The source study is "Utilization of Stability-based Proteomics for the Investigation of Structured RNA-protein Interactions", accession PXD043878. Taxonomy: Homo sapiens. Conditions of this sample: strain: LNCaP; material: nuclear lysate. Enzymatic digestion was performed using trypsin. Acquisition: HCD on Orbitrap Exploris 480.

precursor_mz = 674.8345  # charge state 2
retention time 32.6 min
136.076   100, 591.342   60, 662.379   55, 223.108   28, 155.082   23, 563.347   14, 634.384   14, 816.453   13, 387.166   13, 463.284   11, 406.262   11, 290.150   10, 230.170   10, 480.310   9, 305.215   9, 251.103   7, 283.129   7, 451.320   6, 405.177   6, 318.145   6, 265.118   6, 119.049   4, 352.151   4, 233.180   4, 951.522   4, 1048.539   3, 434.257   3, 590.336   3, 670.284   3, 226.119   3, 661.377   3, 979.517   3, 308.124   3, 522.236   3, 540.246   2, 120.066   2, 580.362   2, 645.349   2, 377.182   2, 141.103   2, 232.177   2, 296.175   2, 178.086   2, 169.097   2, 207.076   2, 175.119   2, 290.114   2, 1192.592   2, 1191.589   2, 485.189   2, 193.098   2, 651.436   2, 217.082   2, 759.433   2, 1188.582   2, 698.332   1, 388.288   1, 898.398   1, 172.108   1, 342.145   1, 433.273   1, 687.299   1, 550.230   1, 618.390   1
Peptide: (tmtpro)-TGQAPGYSYT - 99%
Share of listed intensity explained: 79%
Bond coverage: 9 of 9
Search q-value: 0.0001
Cleavage: one end was not made by the enzyme
Order not fixed by the main ion series: none
Peak labels:
120.066 → y1 +T
283.129 → y2 +Y
687.299 → y6
406.262 → b1 +(tmtpro)-T
463.284 → b2 +G
591.342 → b3 +Q
662.379 → b4 +A
759.433 → b5 +P
816.453 → b6 +G
979.517 → b7 +Y
265.118 → y2-H2O
352.151 → y3-H2O
645.349 → b4-NH3
1048.539 → b8-H2O
563.347 → a3
634.384 → a4
951.522 → a7
141.103 → AP-CO internal
155.082 → PG internal
169.097 → AP internal
223.108 → YS-CO internal
226.119 → APG internal
251.103 → YS internal
290.114 → GYS-H2O internal
308.124 → GYS internal
318.145 → PGY internal
405.177 → PGYS internal
136.076 → Imm-Y
305.215 → tag ion